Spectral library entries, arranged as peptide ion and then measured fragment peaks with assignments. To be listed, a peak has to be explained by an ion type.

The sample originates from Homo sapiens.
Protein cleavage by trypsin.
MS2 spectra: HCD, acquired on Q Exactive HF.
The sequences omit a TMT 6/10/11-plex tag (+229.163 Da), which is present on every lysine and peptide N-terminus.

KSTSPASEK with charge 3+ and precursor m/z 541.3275
- 230.170 ... 100% [whole tag]
- 294.217 ... 8% [b1^2]
- 337.733 ... 11% [b2^2]
- 376.275 ... 25% [y1]
- 380.723 ... 10% [y5^2]
- 388.256 ... 18% [b3^2]
- 431.772 ... 37% [b4^2]
- 505.316 ... 12% [y2]
- 515.818 ... 17% [b6^2]
- 535.328 ... 12% [prec-H2O^3]
- 592.349 ... 27% [y3]
- 623.856 ... 10% [b8^2]
- 663.386 ... 24% [y4]
- 760.439 ... 37% [y5]
- 847.470 ... 13% [y6]
Match confidence: 99%